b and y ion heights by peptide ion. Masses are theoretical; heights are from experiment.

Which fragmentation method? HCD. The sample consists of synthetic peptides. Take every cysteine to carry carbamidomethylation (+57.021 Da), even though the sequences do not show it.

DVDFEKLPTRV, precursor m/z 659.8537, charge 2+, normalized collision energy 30
118.086 9 y1+
215.103 27 b2+
274.187 3 y2+
330.130 58 b3+
357.237 5 y6++
375.235 4 y3+
421.758 3 y7++
472.288 100 y4+
477.198 12 b4+
495.293 27 y8++
552.806 54 y9++
585.372 64 y5+
601.314 31 b10++
602.340 23 y10++
606.241 10 b5+
713.467 57 y6+
842.509 38 y7+
847.420 16 b7+
989.578 15 y8+
1104.605 27 y9+

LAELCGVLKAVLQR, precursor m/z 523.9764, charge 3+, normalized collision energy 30
175.119 6 y1+
185.128 39 b2+
314.171 16 b3+
357.735 3 y6++
414.277 3 y7++
427.255 3 b4+
492.322 17 y9++
572.337 63 y10++
628.879 43 y11++
693.400 100 y12++
714.462 25 y6+
728.919 90 y13++
743.376 6 b7+
827.546 32 y7+
926.615 5 y8+
983.636 13 y9+
1143.667 5 y10+

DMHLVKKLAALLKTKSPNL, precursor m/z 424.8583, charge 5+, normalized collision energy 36
132.102 87 y1+
246.145 3 y2+
247.075 7 b2+
343.198 9 y3+
369.883 3 b10+++
384.134 100 b3+
394.237 4 y7++
407.578 5 b11+++
426.742 26 b7++
430.230 3 y4+
445.272 18 b12+++
450.779 6 y8++
483.284 23 b8++
497.218 57 b4+
507.321 5 y9++
518.802 22 b9++
542.840 3 y10++
554.321 45 b10++
564.352 9 b15+++
578.358 5 y11++
593.362 27 b16+++
596.286 27 b5+
610.863 65 b11++
625.713 4 b17+++
634.900 3 y12++
659.372 10 y6+
667.405 18 b12++
731.452 5 b13++
781.976 4 b14++
787.467 3 y7+
889.540 3 b16++
1036.597 2 b9+

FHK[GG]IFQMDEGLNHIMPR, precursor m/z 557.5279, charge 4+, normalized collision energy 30
175.119 32 y1+
272.172 74 y2+
285.135 75 b2+
327.181 17 y5++
384.203 16 y6++
394.216 21 b5++
403.212 100 y3+
458.245 14 b6++
469.255 43 y8++
516.296 67 y4+
527.273 46 b3+
533.777 47 y9++
591.290 86 y10++
640.357 39 b4+
653.355 43 y5+
656.810 68 y11++
720.840 9 y12++
767.398 43 y6+
787.425 12 b5+
915.484 16 b6+
937.504 18 y8+
1066.546 8 y9+

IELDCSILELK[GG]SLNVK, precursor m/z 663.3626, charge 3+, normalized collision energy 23
147.113 5 y1+
243.134 42 b2+
246.181 2 y2+
356.218 5 b3+
360.224 3 y3+
458.285 3 y7++
471.245 1 b4+
522.806 4 y8++
560.340 9 y5+
579.348 3 y9++
679.406 2 y11++
714.874 2 b11++
718.308 3 b6+
759.421 7 y12++
802.478 5 y6+
816.935 20 y13++
831.392 5 b7+
871.953 3 b14++
873.477 100 y14++
915.562 4 y7+
937.998 23 y15++
944.476 4 b8+
1044.605 5 y8+
1073.518 5 b9+
1157.689 4 y9+
1186.602 3 b10+